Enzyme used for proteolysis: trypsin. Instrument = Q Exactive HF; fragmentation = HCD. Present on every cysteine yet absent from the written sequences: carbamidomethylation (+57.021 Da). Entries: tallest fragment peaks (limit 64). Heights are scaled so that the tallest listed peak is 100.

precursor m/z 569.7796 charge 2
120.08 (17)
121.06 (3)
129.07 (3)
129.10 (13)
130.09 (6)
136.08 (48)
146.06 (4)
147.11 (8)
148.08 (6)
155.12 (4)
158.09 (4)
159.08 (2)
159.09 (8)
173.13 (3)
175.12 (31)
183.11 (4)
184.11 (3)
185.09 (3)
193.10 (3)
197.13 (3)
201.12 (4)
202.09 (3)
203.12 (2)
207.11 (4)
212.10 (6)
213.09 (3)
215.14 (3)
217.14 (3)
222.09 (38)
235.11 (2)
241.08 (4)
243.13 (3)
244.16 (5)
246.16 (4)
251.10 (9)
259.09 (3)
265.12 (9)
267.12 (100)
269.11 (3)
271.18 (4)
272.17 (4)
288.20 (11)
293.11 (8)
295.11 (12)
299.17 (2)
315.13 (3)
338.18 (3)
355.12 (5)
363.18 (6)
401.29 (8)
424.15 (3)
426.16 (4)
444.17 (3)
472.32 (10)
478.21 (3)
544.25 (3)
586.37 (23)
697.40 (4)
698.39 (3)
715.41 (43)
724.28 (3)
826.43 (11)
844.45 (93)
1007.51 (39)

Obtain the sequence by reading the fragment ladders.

The precursor, m/z 569.7796 with charge state 2+, has neutral mass 1137.545 Da.

y series, read from the C-terminus, starting from water plus a proton (19.018):
y1 175.12: +156.10 = R
y2 288.20: +113.08 = L/I
y3 401.29: +113.09 = L/I
y4 472.32: +71.03 = A
y5 586.37: +114.05 = N
y6 715.41: +129.04 = E
y7 844.45: +129.04 = E
y8 1007.51: +163.06 = Y
Intact peptide (MH+) less the final y ion: 131.04 = M

b series, N-terminal residue first, counted from a proton (1.007):
b2 295.11: +294.10 = tentatively F + M(+15.99), or M + Y, order unknown
b3 424.15: +129.04 = E

It matches MYEENALLR, which is 1137.549 Da by calculation. These steps cannot tell L from I.

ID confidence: 0.99
Peak assignments: 267.12 a2+, 844.45 y7+, 136.08 imm(Y), 715.41 y6+, 1007.51 y8+, 175.12 y1+, 586.37 y5+, 295.11 b2+, 288.20 y2+, 826.43 y7-H2O+, 472.32 y4+, 265.12 int(YE-CO), 293.11 int(YE), 401.29 y3+, 697.40 y6-H2O+, 271.18 y2-NH3+, 158.09 y1-NH3+, 241.08 int(EE-H2O), 424.15 b3+, 698.39 y6-NH3+, 315.13 int(ENA), 444.17 int(EENA), 259.09 int(EE), 299.17 int(NAL)